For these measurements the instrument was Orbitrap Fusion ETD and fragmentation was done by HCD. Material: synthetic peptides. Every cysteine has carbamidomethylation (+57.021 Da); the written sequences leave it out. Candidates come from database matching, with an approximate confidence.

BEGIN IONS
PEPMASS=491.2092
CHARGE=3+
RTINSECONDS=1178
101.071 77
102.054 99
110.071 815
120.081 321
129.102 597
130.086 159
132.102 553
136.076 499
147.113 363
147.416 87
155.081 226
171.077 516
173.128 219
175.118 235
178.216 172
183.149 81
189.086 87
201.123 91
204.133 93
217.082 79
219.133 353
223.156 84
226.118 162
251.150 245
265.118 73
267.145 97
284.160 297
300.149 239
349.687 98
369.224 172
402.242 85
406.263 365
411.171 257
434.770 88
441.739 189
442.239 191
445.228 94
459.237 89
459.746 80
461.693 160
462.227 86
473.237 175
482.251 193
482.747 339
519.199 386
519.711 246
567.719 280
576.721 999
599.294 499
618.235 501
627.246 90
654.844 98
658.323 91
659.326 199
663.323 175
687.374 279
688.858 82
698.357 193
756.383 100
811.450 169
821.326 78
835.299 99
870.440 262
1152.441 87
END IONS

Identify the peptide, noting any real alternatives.
HLGHCTDTDDTSL (confidence 99%)

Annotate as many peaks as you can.
576.721,b10^2+
110.071,H immonium
132.102,y1
618.235,b11-18^2+
519.199,b9^2+
219.133,y2
567.719,b10-18^2+
411.171,b7^2+
251.150,b2
461.693,b8^2+
445.228,b4
201.123,y2-18
627.246,b11^2+
1152.441,b10
223.156,a2
821.326,b7

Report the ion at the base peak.
The peak at m/z 576.721 comes from b10^2+, that is, the first 10 residues (HLGHCTDTDD), charge 2+.

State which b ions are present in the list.
b2, b4, b7, b8, b9, b10 and b11.